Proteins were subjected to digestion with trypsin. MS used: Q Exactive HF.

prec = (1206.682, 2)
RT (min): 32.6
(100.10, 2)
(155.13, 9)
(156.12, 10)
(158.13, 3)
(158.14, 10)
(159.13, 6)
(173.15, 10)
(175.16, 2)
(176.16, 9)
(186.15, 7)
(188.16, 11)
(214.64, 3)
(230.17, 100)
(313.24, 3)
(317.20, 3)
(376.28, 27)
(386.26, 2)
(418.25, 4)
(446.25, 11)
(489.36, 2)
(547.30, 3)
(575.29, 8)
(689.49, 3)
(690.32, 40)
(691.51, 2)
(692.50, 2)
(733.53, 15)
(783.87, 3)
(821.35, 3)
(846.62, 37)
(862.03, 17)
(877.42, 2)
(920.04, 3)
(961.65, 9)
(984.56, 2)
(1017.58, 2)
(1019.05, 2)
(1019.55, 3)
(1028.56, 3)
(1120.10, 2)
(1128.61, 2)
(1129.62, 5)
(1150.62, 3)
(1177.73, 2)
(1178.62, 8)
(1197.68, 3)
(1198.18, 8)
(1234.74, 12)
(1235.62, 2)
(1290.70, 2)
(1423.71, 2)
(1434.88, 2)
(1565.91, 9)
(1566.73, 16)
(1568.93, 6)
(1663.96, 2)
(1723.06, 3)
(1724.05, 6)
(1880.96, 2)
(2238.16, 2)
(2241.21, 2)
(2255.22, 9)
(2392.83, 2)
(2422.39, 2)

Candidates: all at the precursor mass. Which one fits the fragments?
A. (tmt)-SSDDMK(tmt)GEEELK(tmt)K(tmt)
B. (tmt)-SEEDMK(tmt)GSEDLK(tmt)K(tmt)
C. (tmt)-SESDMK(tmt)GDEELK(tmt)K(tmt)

Choose B, (tmt)-SEEDMK(tmt)GSEDLK(tmt)K(tmt). Matching the b and y ions to the spectrum gives 7 for A, 16 for B and 8 for C.

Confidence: 0.99
Peak labels: 230.17 = cleaved tag, 690.32 = b4, 846.62 = y3, 376.28 = y1, 862.03 = y9++, 1566.73 = b10, 733.53 = y2, 1234.74 = y7, 446.25 = b2, 961.65 = y4, 1198.18 = prec-NH3++, 575.29 = b3, 1178.62 = b6, 418.25 = a2, 821.35 = b5, 317.20 = b1, 1150.62 = a6, 783.87 = b10++, 1197.68 = prec-H2O++, 547.30 = a3, 1019.55 = b12++ isotope, 1177.73 = y6, 1019.05 = b12++